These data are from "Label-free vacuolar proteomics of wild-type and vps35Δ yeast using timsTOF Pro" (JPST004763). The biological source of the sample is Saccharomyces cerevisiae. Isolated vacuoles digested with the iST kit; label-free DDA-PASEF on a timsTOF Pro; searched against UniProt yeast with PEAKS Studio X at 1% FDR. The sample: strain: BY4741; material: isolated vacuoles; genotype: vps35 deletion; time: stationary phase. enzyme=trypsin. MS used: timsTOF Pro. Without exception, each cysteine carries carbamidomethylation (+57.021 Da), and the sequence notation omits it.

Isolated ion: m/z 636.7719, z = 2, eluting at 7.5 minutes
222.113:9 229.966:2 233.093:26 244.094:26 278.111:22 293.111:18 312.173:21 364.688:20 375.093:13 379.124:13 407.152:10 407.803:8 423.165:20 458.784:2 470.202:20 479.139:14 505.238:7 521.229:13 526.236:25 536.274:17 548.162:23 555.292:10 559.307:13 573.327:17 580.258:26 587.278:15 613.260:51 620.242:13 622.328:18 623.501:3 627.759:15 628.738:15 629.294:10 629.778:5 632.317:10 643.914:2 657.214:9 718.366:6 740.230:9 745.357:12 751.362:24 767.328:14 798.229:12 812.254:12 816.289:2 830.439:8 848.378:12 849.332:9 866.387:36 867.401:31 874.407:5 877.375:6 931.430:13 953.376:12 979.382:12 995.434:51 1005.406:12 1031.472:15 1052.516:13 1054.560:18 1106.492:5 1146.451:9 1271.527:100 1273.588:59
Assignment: NYEDEM[+15.9949]QVTK (prob. 90%)
Mods: oxidation on M6 | Chemical formula: C52H81N13O22S | Precursor error: -3.7 ppm | Cleavages seen: 4 of 9 | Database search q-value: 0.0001 | Protein match: Serine/threonine-protein kinase TOR2 (TOR2, P32600) | Protein positions: 1208-1217 | Taxon: Saccharomyces cerevisiae | Measured neutral mass: 1271.529 Da | Stretches of unproven order: N1-Y2, M6-K10
Assigned peaks: 622.328 -> y5; 751.362 -> y6; 866.387 -> y7; 995.434 -> y8; 278.111 -> b2; 407.152 -> b3; 848.378 -> y7-H2O; 931.430 -> y8-CH4SO; 627.759 -> p-H2O++